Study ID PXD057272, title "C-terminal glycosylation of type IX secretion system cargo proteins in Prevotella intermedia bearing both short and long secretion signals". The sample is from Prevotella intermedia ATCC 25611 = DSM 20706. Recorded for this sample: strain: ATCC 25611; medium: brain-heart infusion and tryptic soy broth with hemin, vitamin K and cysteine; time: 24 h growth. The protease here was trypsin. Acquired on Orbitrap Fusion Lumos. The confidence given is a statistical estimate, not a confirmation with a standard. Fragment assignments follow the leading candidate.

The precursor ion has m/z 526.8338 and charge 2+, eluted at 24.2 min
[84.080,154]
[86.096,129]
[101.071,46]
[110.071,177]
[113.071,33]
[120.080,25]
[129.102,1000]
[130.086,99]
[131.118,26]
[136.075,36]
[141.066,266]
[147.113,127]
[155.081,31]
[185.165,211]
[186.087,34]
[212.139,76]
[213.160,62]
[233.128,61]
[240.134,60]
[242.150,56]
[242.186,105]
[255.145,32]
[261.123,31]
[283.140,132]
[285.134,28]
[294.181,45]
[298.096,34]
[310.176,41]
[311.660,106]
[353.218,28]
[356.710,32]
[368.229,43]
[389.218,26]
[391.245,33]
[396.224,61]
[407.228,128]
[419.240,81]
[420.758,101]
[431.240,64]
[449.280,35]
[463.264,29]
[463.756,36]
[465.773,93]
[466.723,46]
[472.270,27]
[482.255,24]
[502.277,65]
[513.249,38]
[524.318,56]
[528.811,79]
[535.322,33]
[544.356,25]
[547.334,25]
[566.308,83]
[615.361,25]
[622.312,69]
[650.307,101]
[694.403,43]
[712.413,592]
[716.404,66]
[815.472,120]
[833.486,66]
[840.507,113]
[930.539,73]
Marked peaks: 147.113 is y(1)+ | 294.181 is y(2)+ | 431.240 is y(3)+ | 502.277 is y(4)+ | 615.361 is y(5)+ | 712.413 is y(6)+ | 356.710 is y(6)++ | 840.507 is y(7)+ | 420.758 is y(7)++ | 213.160 is b(2)+ | 129.102 is y(1)-H2O+ | 130.086 is y(1)-NH3+ | 185.165 is a(2)+ | 419.240 is internal PIAH | 566.308 is internal PIAHF | 84.080 is imm(K-NH3) | 86.096 is imm(L/I) | 110.071 is imm(H) | 120.080 is imm(F)
Proposed peptide: VLKPIAHFK
Posterior probability: 0.99
Chemical formula: C52H85N13O10
Theoretical neutral mass: 1051.6542 Da
Precursor mass error: -1.1 ppm
Matched intensity: 55%
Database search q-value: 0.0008